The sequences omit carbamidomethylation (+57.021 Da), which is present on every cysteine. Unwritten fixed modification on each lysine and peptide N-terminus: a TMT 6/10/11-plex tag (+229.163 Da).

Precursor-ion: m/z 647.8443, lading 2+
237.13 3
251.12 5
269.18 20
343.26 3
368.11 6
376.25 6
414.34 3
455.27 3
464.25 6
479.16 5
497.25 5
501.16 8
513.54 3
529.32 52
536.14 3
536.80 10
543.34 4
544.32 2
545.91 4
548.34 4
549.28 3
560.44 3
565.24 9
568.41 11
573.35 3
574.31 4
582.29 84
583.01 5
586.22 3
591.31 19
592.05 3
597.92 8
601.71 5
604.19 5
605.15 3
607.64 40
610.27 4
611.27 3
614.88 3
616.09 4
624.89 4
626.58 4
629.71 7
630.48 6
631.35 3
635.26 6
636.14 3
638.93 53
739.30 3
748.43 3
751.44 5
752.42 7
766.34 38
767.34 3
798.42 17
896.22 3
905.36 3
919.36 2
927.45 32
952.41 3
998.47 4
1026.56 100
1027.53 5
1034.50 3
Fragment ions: 251.12 y2-18; 269.18 y2; 343.26 b1; 414.34 b2; 497.25 y4; 529.32 b3; 568.41 b4-18; 582.29 b9^2; 638.93 p-18^2; 748.43 y7-18; 766.34 y7; 767.34 y7 iso1; 798.42 b6; 927.45 b7; 952.41 y9; 1026.56 b8; 1027.53 b8 iso1
Ranking:
* LADGPDEVHL: 99%
PTMs: only the fixed ones
Chemical formula: C54[13C]4H92N13[15N]O19
Calculated mass: 1293.6768 Da
Intensity explained: 63%
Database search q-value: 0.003
Protein: Acyl-CoA dehydrogenase family member 11 (Acad11, B3DMA2)
Residues: 751-760
Protein's organism: Rattus norvegicus
Termini: one end was not made by the enzyme

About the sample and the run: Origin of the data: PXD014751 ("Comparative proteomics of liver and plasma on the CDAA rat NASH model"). Organism of origin: Rattus norvegicus. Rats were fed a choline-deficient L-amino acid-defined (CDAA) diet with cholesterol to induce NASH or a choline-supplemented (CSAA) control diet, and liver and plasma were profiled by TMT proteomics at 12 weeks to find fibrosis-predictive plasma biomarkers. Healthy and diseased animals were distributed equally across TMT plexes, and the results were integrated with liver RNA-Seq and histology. Conditions of this sample: strain: Han Wistar (RjHan:WI); time: 12 weeks on diet; diet: CDAA and CSAA animals mixed in one TMT plex. Proteins were cut into peptides with trypsin. These are CID spectra acquired on Orbitrap Fusion Lumos. Low-resolution MS/MS; allow 0.5 m/z on fragment masses.